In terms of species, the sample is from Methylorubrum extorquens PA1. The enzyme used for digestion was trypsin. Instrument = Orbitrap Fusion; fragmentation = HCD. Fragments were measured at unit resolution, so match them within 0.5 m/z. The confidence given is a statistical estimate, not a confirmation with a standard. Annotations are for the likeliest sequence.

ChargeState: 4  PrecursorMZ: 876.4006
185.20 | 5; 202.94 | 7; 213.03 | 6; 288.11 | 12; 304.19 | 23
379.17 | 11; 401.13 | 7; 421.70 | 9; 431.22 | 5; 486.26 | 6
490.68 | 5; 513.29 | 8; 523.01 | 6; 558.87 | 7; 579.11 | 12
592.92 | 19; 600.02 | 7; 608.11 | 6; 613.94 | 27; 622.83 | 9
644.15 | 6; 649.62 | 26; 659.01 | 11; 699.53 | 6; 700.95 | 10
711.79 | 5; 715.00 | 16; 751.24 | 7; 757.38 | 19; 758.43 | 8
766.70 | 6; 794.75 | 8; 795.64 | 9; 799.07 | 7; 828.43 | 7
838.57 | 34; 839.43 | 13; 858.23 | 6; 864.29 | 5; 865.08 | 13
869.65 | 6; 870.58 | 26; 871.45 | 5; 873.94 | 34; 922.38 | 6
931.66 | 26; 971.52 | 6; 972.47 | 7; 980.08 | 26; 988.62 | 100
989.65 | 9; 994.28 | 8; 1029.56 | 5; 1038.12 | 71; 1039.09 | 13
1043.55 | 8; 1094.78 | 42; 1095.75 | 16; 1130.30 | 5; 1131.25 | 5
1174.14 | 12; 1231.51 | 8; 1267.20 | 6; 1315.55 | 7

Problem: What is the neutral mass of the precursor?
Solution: Subtract 1.00728 from the m/z and multiply the result by 4: 3501.573 Da.

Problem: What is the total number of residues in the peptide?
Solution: 32 residues in total.

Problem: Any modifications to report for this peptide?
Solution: No, none.

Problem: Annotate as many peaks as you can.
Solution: 304.19 [y(2)+]; 288.11 [y(4)++]; 700.95 [y(12)++]; 794.75 [y(14)++]; 838.57 [y(15)++]; 873.94 [y(16)++]; 931.66 [y(17)++]; 988.62 [y(18)++]; 1038.12 [y(19)++]; 1094.78 [y(20)++]; 1130.30 [y(21)++]; 757.38 [b(6)+]; 379.17 [b(6)++]; 971.52 [b(8)+]; 486.26 [b(8)++]; 579.11 [b(10)++]; 622.83 [b(11)++]; 1315.55 [b(12)+]; 715.00 [b(13)++]; 401.13 [y(3)-H2O+]; 865.08 [y(16)-H2O++]; 758.43 [b(6)+ isotope]

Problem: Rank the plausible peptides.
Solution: MDREPQITADSALVNDASSTGFSQGYEGRDER
How sure: almost certain

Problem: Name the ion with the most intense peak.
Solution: Ion y(18)++ is the peak at m/z 988.62: the last 18 residues (NDASSTGFSQGYEGRDER), charge 2+.

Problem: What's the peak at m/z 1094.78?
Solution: The identity of the m/z 1094.78 peak is y(20)++: the last 20 residues (LVNDASSTGFSQGYEGRDER), charge 2+.